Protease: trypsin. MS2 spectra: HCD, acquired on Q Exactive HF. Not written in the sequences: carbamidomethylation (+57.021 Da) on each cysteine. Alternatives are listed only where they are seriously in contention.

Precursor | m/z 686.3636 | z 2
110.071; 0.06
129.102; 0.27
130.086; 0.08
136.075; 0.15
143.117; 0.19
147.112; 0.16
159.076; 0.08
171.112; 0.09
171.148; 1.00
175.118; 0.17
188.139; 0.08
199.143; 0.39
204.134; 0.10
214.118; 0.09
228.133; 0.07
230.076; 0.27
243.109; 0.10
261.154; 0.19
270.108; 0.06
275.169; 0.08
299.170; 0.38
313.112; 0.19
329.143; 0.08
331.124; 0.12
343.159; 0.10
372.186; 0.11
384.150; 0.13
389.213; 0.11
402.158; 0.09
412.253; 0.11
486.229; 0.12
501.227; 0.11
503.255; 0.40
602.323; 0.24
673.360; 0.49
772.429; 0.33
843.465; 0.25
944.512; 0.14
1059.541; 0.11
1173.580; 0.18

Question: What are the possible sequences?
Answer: VVNDTAVAVNQGGK [high]

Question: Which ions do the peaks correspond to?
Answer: 147.112 y1, 204.134 y2, 261.154 y3, 389.213 y4, 503.255 y5, 602.323 y6, 673.360 y7, 772.429 y8, 843.465 y9, 944.512 y10, 1059.541 y11, 1173.580 y12, 199.143 b2, 129.102 y1-H2O, 130.086 y1-NH3, 372.186 y4-NH3, 486.229 y5-NH3, 171.148 a2, 143.117 internal AV-CO, 171.112 internal AV, 214.118 internal VN, 230.076 internal ND, 243.109 internal NQ, 313.112 internal NDT-H2O, 329.143 internal VND, 331.124 internal NDT, 402.158 internal NDTA

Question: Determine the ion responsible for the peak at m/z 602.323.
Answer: m/z: 602.323 | Ion: y6 | Description: the last 6 residues (VNQGGK), charge 1+

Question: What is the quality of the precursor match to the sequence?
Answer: The mass error is -2.0 ppm, as the calculated m/z is 686.3650.